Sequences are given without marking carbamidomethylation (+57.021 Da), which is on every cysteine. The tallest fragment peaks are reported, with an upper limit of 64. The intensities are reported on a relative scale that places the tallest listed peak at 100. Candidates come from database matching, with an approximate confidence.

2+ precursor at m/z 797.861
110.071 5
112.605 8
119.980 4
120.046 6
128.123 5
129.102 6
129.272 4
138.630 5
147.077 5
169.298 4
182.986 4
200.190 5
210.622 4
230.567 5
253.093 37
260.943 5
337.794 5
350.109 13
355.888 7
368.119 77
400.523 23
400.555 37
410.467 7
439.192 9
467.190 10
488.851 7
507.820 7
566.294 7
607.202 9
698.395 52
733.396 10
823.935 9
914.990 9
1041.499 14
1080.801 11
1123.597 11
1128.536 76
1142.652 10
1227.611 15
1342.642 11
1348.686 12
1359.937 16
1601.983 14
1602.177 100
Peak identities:
110.071	Imm-H
253.093	b2
350.109	b3-H2O
368.119	b3
439.192	a4
467.190	b4
698.395	y6
1041.499	y11
1128.536	y12
1227.611	y13
1342.642	y14
Top candidate: DHDVSGGGGDHSTVVR
Reliability: highly likely
Modifications: none
Elemental formula: C63H99N23O26
Calculated mass: 1593.7132 Da
Backbone bonds with an ion: 5 of 15
Source protein: Acetyl-CoA acetyltransferase, cytosolic (A0A5K4F2Y1)
Protein positions: 404-419

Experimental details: Organism: Schistosoma mansoni. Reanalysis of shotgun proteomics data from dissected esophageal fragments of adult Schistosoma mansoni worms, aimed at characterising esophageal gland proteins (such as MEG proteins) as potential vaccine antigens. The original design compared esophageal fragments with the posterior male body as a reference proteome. Enzyme: trypsin. Acquired on Q Exactive HF.